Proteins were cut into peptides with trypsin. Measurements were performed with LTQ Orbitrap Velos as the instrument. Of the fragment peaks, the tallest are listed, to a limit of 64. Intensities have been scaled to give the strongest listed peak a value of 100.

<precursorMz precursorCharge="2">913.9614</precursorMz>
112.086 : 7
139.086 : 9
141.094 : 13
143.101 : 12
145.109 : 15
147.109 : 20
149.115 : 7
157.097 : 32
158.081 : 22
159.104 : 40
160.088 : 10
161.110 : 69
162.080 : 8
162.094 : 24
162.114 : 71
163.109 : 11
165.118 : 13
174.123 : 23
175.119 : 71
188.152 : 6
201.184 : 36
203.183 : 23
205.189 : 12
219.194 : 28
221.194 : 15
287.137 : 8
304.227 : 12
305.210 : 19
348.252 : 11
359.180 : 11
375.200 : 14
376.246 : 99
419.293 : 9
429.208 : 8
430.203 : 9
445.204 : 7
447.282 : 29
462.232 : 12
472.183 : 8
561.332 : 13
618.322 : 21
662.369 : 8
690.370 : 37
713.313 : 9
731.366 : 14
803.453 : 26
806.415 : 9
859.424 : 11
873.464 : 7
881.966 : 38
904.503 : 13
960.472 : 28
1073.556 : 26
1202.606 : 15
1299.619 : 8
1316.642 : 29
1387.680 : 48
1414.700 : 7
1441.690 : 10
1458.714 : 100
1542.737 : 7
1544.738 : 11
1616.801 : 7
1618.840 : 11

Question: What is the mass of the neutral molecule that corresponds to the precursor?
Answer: Computed: 1825.908 Da. Method: (m/z − 1.00728) × 2.

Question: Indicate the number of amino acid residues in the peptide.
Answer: Number of residues: 14.

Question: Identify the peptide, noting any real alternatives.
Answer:
1) [iTRAQ8plex]-AANELTQSM[Oxidation]VSAER, 99%

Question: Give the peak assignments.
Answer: imm. R-NH3 (112.086); y1 (175.119); y2-NH3 (287.137); whole tag (305.210); a1 (348.252); y3 (375.200); b1 (376.246); a2 (419.293); y4-NH3 (445.204); b2 (447.282); y4 (462.232); b3 (561.332); b4 (690.370); y7-CH4SO (731.366); b5 (803.453); y8-CH4SO (859.424); p-CH4SO++ (881.966); b6 (904.503); y9-CH4SO (960.472); y10-CH4SO (1073.556); y11-CH4SO (1202.606); y12-CH4SO (1316.642); y13-CH4SO (1387.680)